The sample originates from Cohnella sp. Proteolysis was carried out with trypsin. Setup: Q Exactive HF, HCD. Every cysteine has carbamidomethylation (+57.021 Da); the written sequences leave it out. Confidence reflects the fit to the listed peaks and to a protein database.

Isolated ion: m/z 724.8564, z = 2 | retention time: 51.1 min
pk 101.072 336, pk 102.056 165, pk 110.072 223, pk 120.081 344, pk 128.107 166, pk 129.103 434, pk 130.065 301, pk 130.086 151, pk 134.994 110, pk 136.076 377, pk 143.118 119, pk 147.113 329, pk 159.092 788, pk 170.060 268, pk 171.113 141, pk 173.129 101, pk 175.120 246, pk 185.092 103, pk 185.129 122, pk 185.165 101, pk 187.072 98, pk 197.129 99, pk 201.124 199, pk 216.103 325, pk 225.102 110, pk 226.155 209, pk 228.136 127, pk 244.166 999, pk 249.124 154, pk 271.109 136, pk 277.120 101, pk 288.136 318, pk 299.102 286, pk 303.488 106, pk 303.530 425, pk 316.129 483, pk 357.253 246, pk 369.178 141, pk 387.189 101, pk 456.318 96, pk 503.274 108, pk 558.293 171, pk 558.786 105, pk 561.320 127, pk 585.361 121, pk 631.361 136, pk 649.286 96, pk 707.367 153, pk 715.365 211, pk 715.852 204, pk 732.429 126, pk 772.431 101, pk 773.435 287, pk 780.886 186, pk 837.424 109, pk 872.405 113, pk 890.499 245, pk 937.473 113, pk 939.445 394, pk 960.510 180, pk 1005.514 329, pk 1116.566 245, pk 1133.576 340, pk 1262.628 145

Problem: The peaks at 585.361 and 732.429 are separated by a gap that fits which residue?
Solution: The spacing of 147.068 matches phenylalanine (F), whose residue mass is 147.068.

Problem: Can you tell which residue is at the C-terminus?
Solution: Lysine, written K.

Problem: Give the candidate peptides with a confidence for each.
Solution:
1) WEQDGTFEVLPK (confident, 99%)

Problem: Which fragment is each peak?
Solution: {"244.166": "y2", "159.092": "imm W", "316.129": "b2", "129.103": "y1-18", "120.081": "imm F", "1133.576": "y10", "101.072": "imm Q", "1005.514": "y9", "147.113": "y1", "288.136": "a2", "357.253": "y3", "1116.566": "y10-17", "890.499": "y8", "226.155": "y2-18", "715.852": "prec-18^2", "558.293": "y10-18^2", "102.056": "imm E", "249.124": "internal TF", "130.086": "y1-17", "1262.628": "y11", "732.429": "y6", "585.361": "y5", "558.786": "y10-17^2", "277.120": "internal FE", "456.318": "y4"}

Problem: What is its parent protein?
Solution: Small ribosomal subunit protein uS2 (rpsB, A0A3D9KJ66, Cohnella phaseoli), residues 120 to 131 (other genes whose proteins hold it: 1).

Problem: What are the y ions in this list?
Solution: y1, y2, y3, y4, y5, y6, y8, y9, y10 and y11.

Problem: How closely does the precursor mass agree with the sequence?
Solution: Since the calculated m/z is 724.8564, the error works out to -0.1 ppm.

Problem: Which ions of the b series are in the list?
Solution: b2.